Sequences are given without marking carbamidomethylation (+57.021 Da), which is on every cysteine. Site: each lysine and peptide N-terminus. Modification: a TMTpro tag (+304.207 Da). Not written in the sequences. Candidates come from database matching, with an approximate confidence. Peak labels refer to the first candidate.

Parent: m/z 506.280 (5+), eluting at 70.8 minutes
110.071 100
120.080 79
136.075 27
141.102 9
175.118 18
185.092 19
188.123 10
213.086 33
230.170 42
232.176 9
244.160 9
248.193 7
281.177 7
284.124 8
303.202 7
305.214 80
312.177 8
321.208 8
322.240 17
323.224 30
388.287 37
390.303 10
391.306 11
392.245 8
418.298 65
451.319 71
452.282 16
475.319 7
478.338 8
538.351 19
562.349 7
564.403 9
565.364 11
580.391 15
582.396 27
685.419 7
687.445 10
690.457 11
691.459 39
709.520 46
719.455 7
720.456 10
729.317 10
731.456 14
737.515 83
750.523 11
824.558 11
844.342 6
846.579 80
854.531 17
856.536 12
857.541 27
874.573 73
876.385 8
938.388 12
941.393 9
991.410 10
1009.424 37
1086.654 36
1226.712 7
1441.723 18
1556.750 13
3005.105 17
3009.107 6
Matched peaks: immonium H 110.07, immonium F 120.08, internal-PD-CO 185.09, internal-PD 213.09, internal-PDA 284.12, cleaved tag 305.21, y1 451.32, y2 538.35, y3 685.42, a1 709.52, b1 737.52, a2 846.58, b2-NH3 857.54, b2 874.57, b4 1086.65, b6-H2O 1226.71, y10 1441.72, y11 1556.75
Peptide call: KHPDASVNFSEFSK with a sodium ion in place of a proton (+21.982 Da) (unlocalised) (confidence 90%)
Precursor neutral mass: 2526.364 Da

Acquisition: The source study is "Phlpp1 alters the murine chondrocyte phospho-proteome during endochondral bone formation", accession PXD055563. In terms of species, the sample is from Mus musculus. Recorded for this sample: material: chondrocytes; extract: total protein (unenriched); fraction: 11. The enzyme used for digestion was trypsin. The mass spectrometer used for acquisition was Orbitrap Fusion Lumos.